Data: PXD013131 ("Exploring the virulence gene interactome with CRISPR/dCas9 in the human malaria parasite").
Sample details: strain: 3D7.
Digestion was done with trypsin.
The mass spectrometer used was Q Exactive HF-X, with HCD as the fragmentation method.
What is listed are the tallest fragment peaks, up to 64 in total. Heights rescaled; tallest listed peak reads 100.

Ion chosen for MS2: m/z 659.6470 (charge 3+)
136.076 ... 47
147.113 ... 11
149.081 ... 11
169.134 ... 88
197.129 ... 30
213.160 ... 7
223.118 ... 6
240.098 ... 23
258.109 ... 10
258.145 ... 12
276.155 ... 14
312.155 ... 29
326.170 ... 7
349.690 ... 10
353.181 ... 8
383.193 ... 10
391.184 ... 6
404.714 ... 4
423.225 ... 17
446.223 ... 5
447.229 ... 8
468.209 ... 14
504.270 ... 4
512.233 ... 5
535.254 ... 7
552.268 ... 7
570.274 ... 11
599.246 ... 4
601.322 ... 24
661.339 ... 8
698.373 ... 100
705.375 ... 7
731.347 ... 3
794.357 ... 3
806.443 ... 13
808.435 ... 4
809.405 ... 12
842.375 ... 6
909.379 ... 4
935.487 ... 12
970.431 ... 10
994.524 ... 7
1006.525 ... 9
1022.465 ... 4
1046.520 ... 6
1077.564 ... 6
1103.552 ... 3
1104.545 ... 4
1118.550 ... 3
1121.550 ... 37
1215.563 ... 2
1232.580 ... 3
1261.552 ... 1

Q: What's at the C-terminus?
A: Lysine, written K.

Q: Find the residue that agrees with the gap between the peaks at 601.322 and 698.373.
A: Here the gap is 97.051, a match for proline (P) with its residue mass of 97.053.

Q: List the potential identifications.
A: EQLDMKDAGYQPPLDEK
How sure: 0.99

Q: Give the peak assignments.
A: imm Y (136.076) | y1 (147.113) | b2-H2O (240.098) | b2 (258.109) | y2-H2O (258.145) | y2 (276.155) | int. PLD (326.170) | y6 2+ (349.690) | b3-H2O (353.181) | y3 (391.184) | y7-H2O 2+ (404.714) | int. PPLD (423.225) | b4-H2O (468.209) | y4 (504.270) | int. PPLDE (552.268) | b5-H2O (599.246) | y5 (601.322) | y6 (698.373) | y7-NH3 (809.405) | b7-H2O (842.375) | b9-H2O (970.431) | y9 (1046.520) | y11-NH3 (1215.563) | y11 (1232.580) | b11-H2O (1261.552)

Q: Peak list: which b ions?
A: b2.

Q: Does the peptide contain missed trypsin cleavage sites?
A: 1, namely after K6.

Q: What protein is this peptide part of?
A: DNA/RNA-binding protein ALBA1 (ALBA1, Q8IAX8), residues 107 to 123.

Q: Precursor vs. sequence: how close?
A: The error is -0.3 ppm relative to the theoretical m/z of 659.6472.